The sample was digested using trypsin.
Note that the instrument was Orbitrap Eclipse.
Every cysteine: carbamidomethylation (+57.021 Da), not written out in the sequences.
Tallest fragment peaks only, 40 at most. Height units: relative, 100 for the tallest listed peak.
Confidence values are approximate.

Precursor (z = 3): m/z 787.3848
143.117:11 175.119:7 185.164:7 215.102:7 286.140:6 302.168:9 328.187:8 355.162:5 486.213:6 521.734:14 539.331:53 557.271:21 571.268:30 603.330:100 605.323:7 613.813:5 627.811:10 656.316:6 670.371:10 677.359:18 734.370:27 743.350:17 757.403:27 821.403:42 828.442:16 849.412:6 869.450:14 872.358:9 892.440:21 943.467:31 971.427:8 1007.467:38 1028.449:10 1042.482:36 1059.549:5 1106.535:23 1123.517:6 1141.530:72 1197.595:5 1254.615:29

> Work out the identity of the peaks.
175.119 y1, 603.330 y5, 302.168 y5^2+, 734.370 y6, 821.403 y7, 892.440 y8, 1007.467 y9, 1106.535 y10, 656.316 b6, 743.350 b7, 521.734 b10^2+, 1141.530 b11, 571.268 b11^2+, 1254.615 b12, 627.811 b12^2+, 539.331 y5-CH4SO, 670.371 y6-CH4SO, 757.403 y7-CH4SO, 828.442 y8-CH4SO, 943.467 y9-CH4SO, 355.162 b4-NH3, 1123.517 b11-H2O, 143.117 a2, 215.102 DV internal, 286.140 VDA internal, 328.187 DVI internal, 486.213 SNFH internal

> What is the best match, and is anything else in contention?
GISNFHSPSDVIVDASMPAM[Oxidation]IR
Est. probability: 99%